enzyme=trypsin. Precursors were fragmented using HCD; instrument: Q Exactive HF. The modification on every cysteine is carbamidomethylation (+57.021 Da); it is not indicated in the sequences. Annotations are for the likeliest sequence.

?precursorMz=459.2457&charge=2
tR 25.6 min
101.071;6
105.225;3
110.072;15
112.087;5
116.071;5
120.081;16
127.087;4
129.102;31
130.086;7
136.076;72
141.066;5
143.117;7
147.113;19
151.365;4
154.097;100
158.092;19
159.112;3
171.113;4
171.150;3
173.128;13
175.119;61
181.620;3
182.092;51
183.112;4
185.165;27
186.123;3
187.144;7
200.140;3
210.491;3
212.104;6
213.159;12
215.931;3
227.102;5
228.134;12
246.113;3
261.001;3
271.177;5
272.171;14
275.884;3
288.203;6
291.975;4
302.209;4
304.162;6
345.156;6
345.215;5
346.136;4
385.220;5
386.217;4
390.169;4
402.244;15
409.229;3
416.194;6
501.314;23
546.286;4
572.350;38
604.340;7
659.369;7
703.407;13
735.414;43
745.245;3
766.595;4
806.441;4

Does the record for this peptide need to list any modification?
Yes, it carries cyclisation to pyroglutamate on the N-terminus.

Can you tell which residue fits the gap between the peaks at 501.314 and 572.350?
The gap is 71.036, which matches alanine (A), residue mass 71.037.

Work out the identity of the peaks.
175.119 y_1 +R, 288.203 y_2 +I, 402.244 y_3 +N, 501.314 y_4 +V, 572.350 y_5 +A, 735.414 y_6 +Y, 806.441 y_7 +A, 346.136 b_3 +[Gln->pyro-Glu]-QAY, 158.092 y_1-NH3, 271.177 y_2-NH3, 385.220 y_3-NH3, 101.071 imm(Q), 112.087 imm(R-NH3), 136.076 imm(Y)

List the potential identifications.
- [Gln->pyro-Glu]-QAYAVNIR (0.99)

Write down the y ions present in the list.
y1, y2, y3, y4, y5, y6 and y7.